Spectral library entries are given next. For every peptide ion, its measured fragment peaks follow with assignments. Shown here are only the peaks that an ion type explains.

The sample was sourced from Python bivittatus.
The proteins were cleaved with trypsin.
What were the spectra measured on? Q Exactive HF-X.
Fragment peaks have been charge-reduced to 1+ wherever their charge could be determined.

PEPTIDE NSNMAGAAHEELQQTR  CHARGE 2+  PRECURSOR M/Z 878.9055
110.072 110 imm. H
174.087 40 a2
175.119 135 y1
202.082 620 b2
218.096 51 int. NM-CO
246.091 29 int. NM
276.166 70 y2
288.130 68 a3
298.115 91 b3-H2O
299.099 55 b3-NH3
316.125 311 b3
404.225 70 y3
447.165 182 b4
532.284 145 y4
556.278 42 y9²⁺
645.367 190 y5
700.274 44 b8-NH3
774.411 317 y6
854.357 38 b9
885.443 37 y7-H2O
903.452 212 y7
1040.511 999 y8
1111.548 743 y9
1182.584 275 y10
1239.606 171 y11
1293.619 36 y12-NH3
1441.679 183 y13
ID confidence: confident, 99%